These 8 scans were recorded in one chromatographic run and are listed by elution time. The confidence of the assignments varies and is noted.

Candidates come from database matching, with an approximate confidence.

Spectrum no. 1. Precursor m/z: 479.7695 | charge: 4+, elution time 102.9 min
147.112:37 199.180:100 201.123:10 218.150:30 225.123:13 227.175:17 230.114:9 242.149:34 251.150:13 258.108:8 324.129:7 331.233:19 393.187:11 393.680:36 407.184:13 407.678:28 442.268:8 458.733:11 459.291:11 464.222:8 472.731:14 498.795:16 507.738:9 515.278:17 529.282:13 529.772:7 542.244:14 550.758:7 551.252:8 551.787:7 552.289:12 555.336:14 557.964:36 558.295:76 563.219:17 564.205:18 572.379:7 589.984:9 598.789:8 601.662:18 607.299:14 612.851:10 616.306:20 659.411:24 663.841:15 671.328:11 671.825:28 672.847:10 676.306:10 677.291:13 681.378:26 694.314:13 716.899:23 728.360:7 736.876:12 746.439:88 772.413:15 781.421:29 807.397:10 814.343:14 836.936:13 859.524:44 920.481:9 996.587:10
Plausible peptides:
  LLQEAHDLHLSSLQLAK (confidence 99%)
Intensity explained: 56%
From protein: Amyloid protein-binding protein 2 (APPBP2, Q92624)
Fragment ions: a2 = 199.180, y7 = 746.439, y8 = 859.524, y1 = 147.112, internal LQ = 242.149, y2 = 218.150, y14^2+ = 781.421, y12^2+ = 681.378, y6 = 659.411, y13^2+ = 716.899, y3 = 331.233, y16^3+ = 601.662, b2 = 227.175, y9^2+ = 498.795, b12-H2O^2+ = 663.841, y14-H2O^2+ = 772.413, y10^2+ = 555.336, internal LH = 251.150, y15-NH3^2+ = 836.936, y4 = 459.291, b7 = 807.397, y9 = 996.587, y2-NH3 = 201.123, b12^2+ = 672.847, y11^2+ = 612.851, b8 = 920.481, internal QE-CO = 230.114, y4-NH3 = 442.268, internal QE = 258.108, y5 = 572.379, internal AHD = 324.129

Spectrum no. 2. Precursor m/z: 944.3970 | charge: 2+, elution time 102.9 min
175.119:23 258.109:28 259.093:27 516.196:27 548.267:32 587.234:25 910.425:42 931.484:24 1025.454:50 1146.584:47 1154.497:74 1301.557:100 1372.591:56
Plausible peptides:
  AADEEAFEDNSEEYIR (confidence 90%)
Intensity explained: 81%
From protein: Exportin-2 (CSE1L, P55060)
Fragment ions: y10 = 1301.557, y9 = 1154.497, y11 = 1372.591, y8 = 1025.454, y7 = 910.425, b3 = 258.109, internal EE = 259.093, b5 = 516.196, b6 = 587.234, y1 = 175.119

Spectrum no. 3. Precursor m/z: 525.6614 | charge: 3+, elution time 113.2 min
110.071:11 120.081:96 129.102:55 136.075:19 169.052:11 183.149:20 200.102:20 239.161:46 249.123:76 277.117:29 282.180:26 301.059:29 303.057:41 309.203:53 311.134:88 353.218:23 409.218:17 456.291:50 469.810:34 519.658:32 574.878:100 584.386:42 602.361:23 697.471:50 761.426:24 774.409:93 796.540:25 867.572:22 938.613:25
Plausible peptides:
  QAQVPLAAVIKPLAR (confidence 99%)
Intensity explained: 49%
From protein: Protein transport protein Sec24C (SEC24C, P53992)
Fragment ions: y11^2+ = 574.878, b3-NH3 = 311.134, y6 = 697.471, y4 = 456.291, y5 = 584.386, y9^2+ = 469.810, precursor-H2O^3+ = 519.658, internal PLA = 282.180, y7 = 796.540, y9 = 938.613, b8-H2O = 761.426, internal PLAA = 353.218, y8 = 867.572, b2 = 200.102, b4-H2O = 409.218

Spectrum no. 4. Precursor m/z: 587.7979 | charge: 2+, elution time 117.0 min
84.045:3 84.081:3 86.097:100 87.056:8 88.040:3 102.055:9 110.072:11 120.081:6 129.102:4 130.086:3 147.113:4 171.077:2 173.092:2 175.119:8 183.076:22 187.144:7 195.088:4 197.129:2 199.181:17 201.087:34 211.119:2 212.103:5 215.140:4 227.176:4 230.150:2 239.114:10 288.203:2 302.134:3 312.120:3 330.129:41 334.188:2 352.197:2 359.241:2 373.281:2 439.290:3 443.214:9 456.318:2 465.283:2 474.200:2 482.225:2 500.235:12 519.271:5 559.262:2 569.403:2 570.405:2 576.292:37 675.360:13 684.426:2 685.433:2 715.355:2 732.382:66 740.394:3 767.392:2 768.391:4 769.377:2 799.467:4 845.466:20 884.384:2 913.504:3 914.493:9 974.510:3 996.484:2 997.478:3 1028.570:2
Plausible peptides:
  AEELQEAKEK (confidence 70%)
Fragment ions: imm L/I = 86.097, y6 = 732.382, b3 = 330.129, b2 = 201.087, b2-H2O = 183.076, y7 = 845.466, internal EELQ = 500.235, imm E = 102.055, b4 = 443.214, y1 = 147.113, y1-H2O = 129.102, a3 = 302.134, imm K-NH3 = 84.081, imm E-H2O = 84.045, y8 = 974.510, y1-NH3 = 130.086, b3-H2O = 312.120, y6-NH3 = 715.355, a2 = 173.092

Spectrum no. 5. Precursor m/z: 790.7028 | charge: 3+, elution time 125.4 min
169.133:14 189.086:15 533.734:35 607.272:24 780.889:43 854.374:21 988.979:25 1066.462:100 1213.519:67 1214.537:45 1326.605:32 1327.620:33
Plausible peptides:
  TSGNVEDDLIIFPDDC[Carbamidomethyl]EFKR (confidence 90%)
Intensity explained: 65%
From protein: Proteasomal ubiquitin receptor ADRM1 (ADRM1, Q16186)
Fragment ions: y8 = 1066.462, y9 = 1213.519, y8^2+ = 533.734, y10 = 1326.605, y9^2+ = 607.272, y6 = 854.374, b2 = 189.086

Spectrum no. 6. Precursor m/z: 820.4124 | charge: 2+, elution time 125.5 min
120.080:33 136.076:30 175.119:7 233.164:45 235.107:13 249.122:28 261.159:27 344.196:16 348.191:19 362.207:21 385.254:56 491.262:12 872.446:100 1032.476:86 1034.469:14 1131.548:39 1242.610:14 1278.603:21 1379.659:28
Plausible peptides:
  FITFVC[Carbamidomethyl]PTSSDPLR (confidence 99%)
Intensity explained: 88%
From protein: Cap-specific mRNA (nucleoside-2'-O-)-methyltransferase 2 (CMTR2, Q8IYT2)
Fragment ions: y8 = 872.446, y9 = 1032.476, y3 = 385.254, a2 = 233.164, y10 = 1131.548, imm F = 120.080, internal TF = 249.122, y12 = 1379.659, b2 = 261.159, y11 = 1278.603, b3 = 362.207, internal TFV = 348.191, b3-H2O = 344.196, b4-H2O = 491.262, y1 = 175.119

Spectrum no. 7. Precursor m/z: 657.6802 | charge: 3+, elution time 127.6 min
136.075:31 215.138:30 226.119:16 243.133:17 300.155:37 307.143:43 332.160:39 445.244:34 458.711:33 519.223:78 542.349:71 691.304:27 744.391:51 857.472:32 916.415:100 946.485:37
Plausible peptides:
  LEGIPAYIVVPQTAPDC[Carbamidomethyl]K (confidence 90%)
Intensity explained: 84%
From protein: Serine racemase (SRR, Q9GZT4)
Fragment ions: y8 = 916.415, y4 = 519.223, b7 = 744.391, y2 = 307.143, internal PAY = 332.160, b3 = 300.155, internal IPAY = 445.244, y8^2+ = 458.711, b8 = 857.472, imm Y = 136.075, a2 = 215.138, y6 = 691.304, b2 = 243.133, internal PQ = 226.119

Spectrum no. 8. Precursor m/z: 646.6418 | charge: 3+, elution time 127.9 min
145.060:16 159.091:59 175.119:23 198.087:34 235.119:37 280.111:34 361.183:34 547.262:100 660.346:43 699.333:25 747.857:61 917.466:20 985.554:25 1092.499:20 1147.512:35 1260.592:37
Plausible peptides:
  GSAIDPHLDDAWLWGER (confidence 99%)
Intensity explained: 90%
From protein: Alpha-ketoglutarate-dependent dioxygenase alkB homolog 4 (ALKBH4, Q9NXW9)
Fragment ions: y4 = 547.262, y12^2+ = 747.857, imm W = 159.091, y5 = 660.346, internal PH = 235.119, y10 = 1260.592, y9 = 1147.512, y3 = 361.183, b3-H2O = 198.087, y11^2+ = 699.333, y1 = 175.119, b11 = 1092.499, y7 = 917.466, b2 = 145.060

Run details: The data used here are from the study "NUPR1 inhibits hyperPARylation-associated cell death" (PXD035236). Sample origin: Homo sapiens. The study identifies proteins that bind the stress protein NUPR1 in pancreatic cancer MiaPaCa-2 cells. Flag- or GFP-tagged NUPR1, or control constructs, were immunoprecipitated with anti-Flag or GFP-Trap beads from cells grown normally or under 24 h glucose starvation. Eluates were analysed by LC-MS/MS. Sample conditions: strain: MiaPaCa-2; material: cell lysate immunoprecipitate; treatment: control (complete DMEM); time: 24 h; extract: anti-GFP immunoprecipitation (GFP-Trap). The protease here was trypsin. Fragmentation: HCD; instrument: Q Exactive Plus.